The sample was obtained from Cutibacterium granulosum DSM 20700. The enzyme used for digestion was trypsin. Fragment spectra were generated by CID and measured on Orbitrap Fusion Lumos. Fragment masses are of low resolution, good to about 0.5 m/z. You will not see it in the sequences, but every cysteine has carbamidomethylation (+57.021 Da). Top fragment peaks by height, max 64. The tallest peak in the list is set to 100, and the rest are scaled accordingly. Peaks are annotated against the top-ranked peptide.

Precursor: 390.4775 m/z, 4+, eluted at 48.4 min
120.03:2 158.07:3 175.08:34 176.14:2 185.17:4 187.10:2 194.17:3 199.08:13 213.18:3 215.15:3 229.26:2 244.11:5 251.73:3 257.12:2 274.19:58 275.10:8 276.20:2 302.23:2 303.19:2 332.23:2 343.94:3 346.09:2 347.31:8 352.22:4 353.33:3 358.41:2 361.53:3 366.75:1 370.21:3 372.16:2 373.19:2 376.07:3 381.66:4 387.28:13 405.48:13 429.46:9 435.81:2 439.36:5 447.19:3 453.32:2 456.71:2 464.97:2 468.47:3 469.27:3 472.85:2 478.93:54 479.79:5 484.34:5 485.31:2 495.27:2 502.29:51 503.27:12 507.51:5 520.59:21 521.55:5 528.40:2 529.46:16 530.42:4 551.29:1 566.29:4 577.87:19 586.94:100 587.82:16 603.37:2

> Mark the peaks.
{"F immonium": 120.03, "y1": 175.08, "y2": 274.19, "y3": 387.28, "b7(2+)": 405.48, "b11(3+)": 429.46, "b8(2+)": 478.93, "y4": 502.29, "y4+i": 503.27, "b9-18(2+)": 520.59, "b9(2+)": 529.46, "b10-18(2+)": 577.87, "b10(2+)": 586.94, "y5": 603.37}

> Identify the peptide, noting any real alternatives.
1. RLVVHGFFTDIVR: 99%

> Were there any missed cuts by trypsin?
1 in total, after R1.

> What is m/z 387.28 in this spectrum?
The peak at m/z 387.28 belongs to y3, i.e. the last 3 residues (IVR), charge 1+.

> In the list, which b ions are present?
b7, b8, b9, b10 and b11.